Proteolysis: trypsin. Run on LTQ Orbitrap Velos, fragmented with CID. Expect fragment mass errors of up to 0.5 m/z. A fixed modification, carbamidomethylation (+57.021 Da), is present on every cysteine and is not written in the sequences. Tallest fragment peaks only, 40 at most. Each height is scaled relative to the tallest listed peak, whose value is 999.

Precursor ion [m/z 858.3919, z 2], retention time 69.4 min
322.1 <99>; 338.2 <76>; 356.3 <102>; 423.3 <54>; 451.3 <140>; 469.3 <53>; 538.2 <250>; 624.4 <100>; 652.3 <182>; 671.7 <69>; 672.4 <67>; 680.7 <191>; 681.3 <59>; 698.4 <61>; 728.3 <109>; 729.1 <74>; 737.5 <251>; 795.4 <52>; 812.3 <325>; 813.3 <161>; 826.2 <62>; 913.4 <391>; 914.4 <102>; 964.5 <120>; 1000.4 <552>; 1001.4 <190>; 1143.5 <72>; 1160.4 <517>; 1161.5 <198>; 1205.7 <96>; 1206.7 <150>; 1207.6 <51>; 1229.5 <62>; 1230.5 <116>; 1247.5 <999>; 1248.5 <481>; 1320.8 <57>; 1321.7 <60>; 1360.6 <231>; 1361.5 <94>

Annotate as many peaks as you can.
y2 = 322.1; y4 = 538.2; y5 = 652.3; y6 = 812.3; y7 = 913.4; y8 = 1000.4; y9 = 1160.4; y10 = 1247.5; y10 2+ = 624.4; y11 = 1360.6; y11 2+ = 680.7; y12 2+ = 737.5; b3 = 356.3; b4 = 469.3; y6-NH3 = 795.4; y9-NH3 = 1143.5; y10-H2O = 1229.5; y10-NH3 = 1230.5; y12-H2O 2+ = 728.3; b3-H2O = 338.2; b6-H2O = 698.4; y3 or b4-H2O = 451.3; y6 isotope = 813.3; y7 isotope = 914.4; y8 isotope = 1001.4; y10 isotope = 1248.5; y11 isotope = 1361.5

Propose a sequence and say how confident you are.
ELLLSCSTCNSEFR
Est. probability: 99%